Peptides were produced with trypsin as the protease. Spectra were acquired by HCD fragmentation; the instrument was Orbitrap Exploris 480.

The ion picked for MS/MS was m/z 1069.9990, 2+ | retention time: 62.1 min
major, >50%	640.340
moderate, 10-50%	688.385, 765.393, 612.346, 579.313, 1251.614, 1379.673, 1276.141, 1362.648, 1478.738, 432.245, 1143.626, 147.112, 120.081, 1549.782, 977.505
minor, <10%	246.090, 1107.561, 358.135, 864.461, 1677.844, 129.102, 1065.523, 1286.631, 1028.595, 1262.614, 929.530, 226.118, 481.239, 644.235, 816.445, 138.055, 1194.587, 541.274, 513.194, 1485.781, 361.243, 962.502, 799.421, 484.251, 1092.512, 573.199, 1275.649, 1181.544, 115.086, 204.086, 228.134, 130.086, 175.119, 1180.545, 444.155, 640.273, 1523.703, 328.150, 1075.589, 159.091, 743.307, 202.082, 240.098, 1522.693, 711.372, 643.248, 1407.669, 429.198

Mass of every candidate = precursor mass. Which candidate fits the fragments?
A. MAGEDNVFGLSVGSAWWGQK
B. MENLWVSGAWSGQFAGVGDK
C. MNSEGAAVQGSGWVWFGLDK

C fits best. Totals of matched b and y ions: 2 for A, 1 for B and 13 for C.

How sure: 99%
Fragment ions: 120.081 = imm F | 129.102 = y1-H2O | 130.086 = y1-NH3 | 147.112 = y1 | 159.091 = imm W | 202.082 = int. GSG | 246.090 = b2 | 432.245 = y4 | 444.155 = b4-H2O | 573.199 = b6-NH3 | 579.313 = y5 | 643.248 = b7-H2O | 644.235 = b7-NH3 | 743.307 = b8-NH3 | 765.393 = y6 | 864.461 = y7 | 1107.561 = y9 | 1194.587 = y10 | 1251.614 = y11 | 1362.648 = y12-NH3 | 1379.673 = y12 | 1478.738 = y13 | 1549.782 = y14 | 1677.844 = y16